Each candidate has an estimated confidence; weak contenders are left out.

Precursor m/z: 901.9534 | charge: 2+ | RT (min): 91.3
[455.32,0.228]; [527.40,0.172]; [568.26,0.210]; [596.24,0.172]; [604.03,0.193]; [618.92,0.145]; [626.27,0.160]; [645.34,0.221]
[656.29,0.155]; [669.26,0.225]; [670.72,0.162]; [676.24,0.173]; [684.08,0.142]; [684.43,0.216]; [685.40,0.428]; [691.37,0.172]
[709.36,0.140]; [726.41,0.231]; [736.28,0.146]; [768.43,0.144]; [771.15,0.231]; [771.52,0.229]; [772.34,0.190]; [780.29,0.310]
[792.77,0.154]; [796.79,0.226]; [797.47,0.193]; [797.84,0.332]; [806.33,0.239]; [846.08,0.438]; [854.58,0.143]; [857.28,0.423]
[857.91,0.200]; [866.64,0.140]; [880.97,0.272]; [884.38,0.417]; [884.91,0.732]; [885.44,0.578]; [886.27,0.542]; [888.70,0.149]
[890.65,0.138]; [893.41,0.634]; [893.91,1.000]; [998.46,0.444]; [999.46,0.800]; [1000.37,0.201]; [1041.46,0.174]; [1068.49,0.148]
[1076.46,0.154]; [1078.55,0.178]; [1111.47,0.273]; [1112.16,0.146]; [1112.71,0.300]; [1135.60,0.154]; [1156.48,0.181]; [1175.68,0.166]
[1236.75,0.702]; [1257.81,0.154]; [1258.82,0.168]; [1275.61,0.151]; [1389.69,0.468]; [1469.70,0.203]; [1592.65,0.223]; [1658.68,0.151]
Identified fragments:
| m/z | ion |
|---|---|
| 684.43 | y6 |
| 771.15 | y7 +S |
| 885.44 | y8 +N |
| 998.46 | y9 +L |
| 1111.47 | y10 +I |
| 1469.70 | y13-H2O |
| 893.91 | precursor-NH3 2+ |
Candidate: TTLVNYILNSPDHGMK
How sure: 90%
Alternative assignments: -
Elemental formula: C79H127N21O25S
Calculated monoisotopic mass: 1801.9033 Da
Cleavages seen: 5 of 15
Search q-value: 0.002
Protein: CobW C-terminal domain-containing protein (AB1Y20_000960, A0AB34KC63)
Location: 116-131
Organism: Prymnesium parvum
Observed mass: 1801.892 Da

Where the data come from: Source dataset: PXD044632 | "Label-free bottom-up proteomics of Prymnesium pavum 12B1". The sample comes from Prymnesium parvum. Experimental condition: strain: 12B1; material: lyophilized cell pellet; extract: tryptic peptides (urea/SDS lysate). Protease: trypsin. Note that the data were acquired on Orbitrap Fusion with CID fragmentation. Low-resolution MS/MS; allow 0.5 m/z on fragment masses.